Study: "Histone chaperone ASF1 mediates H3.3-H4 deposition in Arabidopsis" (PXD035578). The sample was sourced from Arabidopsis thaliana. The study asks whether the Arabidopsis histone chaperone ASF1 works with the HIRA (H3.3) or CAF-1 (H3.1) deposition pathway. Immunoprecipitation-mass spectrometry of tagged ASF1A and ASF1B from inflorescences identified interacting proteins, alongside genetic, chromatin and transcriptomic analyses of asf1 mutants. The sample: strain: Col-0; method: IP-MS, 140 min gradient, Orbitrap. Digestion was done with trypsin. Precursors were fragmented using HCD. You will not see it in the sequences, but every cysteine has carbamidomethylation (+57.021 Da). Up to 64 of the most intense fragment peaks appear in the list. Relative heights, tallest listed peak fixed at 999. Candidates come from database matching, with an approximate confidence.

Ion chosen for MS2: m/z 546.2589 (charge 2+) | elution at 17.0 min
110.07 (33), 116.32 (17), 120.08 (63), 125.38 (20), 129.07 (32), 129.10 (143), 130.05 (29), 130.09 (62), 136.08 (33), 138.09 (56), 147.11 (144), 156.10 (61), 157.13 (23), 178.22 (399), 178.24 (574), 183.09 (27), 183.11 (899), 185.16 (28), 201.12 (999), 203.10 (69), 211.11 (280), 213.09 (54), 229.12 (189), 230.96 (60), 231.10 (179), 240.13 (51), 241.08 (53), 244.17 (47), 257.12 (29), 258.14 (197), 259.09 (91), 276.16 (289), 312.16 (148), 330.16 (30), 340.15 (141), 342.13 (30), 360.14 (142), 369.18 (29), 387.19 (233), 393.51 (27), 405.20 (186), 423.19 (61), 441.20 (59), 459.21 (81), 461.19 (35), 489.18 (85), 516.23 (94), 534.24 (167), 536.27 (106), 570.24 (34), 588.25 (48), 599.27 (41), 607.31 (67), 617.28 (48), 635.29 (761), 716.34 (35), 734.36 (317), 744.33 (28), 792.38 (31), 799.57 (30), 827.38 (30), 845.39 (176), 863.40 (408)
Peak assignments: y1-H2O at 129.10; y1-NH3 at 130.09; y1 at 147.11; a2 at 201.12; internal-TE-CO at 203.10; b2-H2O at 211.11; internal-TE-H2O at 213.09; b2 at 229.12; internal-TE at 231.10; internal-EE-H2O at 241.08; y2-H2O at 258.14; internal-EE at 259.09; y2 at 276.16; a3 at 330.16; b3-H2O at 340.15; internal-TEE-H2O at 342.13; internal-TEE at 360.14; y3-H2O at 387.19; y3 at 405.20; internal-EVTE at 459.21; internal-TEEE at 489.18; y4-H2O at 516.23; y4 at 534.24; y5-H2O at 617.28; y5 at 635.29; y6-H2O at 716.34; y6 at 734.36; y7-H2O at 845.39; y7 at 863.40
Peptide call: EVEVTEEEK (confidence 0.99)
Mods: none | Formula: C45H74N10O21 | Calculated mass: 1090.5030 Da | Mass error: +0.2 ppm | Backbone bonds with an ion: 7 of 8 | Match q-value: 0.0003 | Stretches of unproven order: E1-V2